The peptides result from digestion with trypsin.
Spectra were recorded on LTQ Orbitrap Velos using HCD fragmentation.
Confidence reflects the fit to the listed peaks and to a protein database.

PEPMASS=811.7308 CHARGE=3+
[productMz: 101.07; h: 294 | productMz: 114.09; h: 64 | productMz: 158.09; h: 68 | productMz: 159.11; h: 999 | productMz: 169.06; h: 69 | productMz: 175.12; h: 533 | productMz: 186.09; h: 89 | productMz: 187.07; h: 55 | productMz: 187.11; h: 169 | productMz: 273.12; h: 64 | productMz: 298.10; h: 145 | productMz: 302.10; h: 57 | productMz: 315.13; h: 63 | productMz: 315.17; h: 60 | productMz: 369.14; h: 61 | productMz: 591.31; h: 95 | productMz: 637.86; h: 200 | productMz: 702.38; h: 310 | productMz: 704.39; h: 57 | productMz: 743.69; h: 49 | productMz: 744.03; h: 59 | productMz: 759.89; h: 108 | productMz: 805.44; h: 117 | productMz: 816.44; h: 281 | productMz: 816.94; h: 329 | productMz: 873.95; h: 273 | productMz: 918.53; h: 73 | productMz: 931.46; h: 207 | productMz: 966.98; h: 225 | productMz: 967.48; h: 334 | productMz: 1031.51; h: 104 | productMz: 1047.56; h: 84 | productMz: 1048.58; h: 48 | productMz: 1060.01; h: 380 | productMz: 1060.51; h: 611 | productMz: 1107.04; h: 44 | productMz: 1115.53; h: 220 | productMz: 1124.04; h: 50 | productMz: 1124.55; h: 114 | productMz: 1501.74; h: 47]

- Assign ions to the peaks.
  101.07 imm. Q; 158.09 y1-NH3; 159.11 a2; 169.06 internal-GE-H2O; 175.12 y1; 186.09 internal-QG; 187.07 internal-GE; 187.11 b2; 273.12 y2-NH3; 302.10 internal-ADD; 315.13 internal-QGE; 315.17 b3; 591.31 y5; 637.86 y11^2; 702.38 y12^2; 704.39 y6; 759.89 y13^2; 805.44 y7; 816.44 y14^2; 816.94 y14^2 isotope; 873.95 y15^2; 918.53 y8; 931.46 y16^2; 966.98 y17^2; 967.48 y17^2 isotope; 1031.51 y18^2; 1047.56 y9; 1060.01 y19^2; 1060.51 y19^2 isotope; 1115.53 y20-NH3^2; 1124.04 y20^2; 1124.55 y20^2 isotope

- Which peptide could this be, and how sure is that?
  1. SVQGEADDLDEARELTLSTIDR (near certain, 99%)